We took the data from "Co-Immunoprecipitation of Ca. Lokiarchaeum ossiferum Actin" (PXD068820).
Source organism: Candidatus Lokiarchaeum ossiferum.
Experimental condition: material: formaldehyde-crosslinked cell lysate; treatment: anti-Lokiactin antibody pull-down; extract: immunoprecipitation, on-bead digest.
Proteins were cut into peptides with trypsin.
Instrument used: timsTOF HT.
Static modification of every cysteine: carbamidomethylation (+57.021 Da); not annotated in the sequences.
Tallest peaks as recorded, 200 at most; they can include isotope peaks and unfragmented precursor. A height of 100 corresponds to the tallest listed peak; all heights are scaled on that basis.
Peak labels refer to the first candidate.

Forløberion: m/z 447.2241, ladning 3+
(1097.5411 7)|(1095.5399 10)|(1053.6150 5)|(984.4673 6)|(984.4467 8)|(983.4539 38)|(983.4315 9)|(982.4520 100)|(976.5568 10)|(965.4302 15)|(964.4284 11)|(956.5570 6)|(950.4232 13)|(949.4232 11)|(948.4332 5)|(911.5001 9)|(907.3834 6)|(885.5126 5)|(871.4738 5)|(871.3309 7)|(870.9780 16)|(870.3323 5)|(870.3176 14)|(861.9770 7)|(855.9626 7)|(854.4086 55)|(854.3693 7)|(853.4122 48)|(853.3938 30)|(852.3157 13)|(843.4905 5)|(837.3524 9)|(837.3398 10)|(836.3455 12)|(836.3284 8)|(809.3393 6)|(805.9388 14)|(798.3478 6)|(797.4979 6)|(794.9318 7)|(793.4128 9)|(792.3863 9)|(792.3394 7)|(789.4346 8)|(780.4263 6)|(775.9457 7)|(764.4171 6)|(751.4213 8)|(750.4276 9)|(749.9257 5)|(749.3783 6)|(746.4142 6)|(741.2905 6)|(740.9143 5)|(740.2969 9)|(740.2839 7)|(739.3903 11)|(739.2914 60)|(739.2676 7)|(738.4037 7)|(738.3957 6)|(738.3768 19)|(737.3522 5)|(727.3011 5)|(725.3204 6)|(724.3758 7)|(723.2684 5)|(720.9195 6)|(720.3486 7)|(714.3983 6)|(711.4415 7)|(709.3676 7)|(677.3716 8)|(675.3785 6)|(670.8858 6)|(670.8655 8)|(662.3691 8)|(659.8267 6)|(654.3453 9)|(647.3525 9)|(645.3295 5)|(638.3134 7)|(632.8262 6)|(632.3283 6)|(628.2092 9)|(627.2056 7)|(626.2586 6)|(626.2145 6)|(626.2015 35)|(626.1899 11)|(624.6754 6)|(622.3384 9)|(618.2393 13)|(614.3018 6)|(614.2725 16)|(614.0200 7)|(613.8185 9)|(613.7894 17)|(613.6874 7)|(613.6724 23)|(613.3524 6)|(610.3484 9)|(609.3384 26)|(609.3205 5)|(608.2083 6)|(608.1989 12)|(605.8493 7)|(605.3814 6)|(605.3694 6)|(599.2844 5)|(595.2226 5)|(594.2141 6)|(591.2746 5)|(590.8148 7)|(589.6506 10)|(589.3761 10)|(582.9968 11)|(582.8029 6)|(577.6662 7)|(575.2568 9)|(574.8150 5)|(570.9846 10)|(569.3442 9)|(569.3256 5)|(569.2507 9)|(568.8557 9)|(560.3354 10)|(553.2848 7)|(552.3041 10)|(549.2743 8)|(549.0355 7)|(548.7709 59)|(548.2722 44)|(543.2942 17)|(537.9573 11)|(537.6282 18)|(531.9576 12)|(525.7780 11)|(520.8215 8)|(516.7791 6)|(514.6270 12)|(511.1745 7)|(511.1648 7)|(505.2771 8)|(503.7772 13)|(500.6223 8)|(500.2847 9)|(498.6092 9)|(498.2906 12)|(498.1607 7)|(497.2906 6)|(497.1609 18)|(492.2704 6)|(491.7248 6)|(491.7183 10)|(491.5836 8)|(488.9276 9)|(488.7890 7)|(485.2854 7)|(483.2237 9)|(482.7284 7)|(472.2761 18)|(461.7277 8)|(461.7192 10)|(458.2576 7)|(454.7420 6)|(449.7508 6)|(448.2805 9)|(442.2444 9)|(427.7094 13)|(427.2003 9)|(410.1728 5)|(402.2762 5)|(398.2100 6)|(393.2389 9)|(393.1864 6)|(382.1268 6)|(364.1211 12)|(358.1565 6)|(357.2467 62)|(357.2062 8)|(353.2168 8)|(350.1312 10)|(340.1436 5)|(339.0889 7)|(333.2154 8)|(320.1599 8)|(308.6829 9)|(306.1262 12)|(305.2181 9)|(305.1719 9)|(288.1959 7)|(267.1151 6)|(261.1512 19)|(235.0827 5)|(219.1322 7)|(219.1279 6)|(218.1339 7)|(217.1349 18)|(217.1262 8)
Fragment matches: y3 = 357.2467; y4 = 472.2761; y5 = 609.3384; y5²⁺ = 305.1719; y6 = 738.3768; y7 = 853.4122; y7²⁺ = 427.2003; y8 = 982.4520; y8²⁺ = 491.7183; y9 = 1095.5399; y9²⁺ = 548.2722; y10²⁺ = 613.7894; b8 = 983.4315; y8-H2O = 964.4284; y8-NH3 = 965.4302; y8-H2O²⁺ = 482.7284; y8-NH3²⁺ = 483.2237; a2 = 217.1349; DEHD internal = 497.1609; DEHD internal 13C = 498.1607; y9²⁺ 13C = 548.7709; y9²⁺ 13C2 = 549.2743; y8 13C = 983.4539
Likeliest peptide: LMLEDEHDPLK (99%)
Mods: none
Monoisotopic mass: 1338.6490 Da
Mass error: +1.1 ppm
Share of listed intensity explained: 27%
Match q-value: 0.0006
Protein: Uncharacterized protein (NEF87_004556, A0ABY6I0C3)
Location: 295-305
Observed mass: 1338.650 Da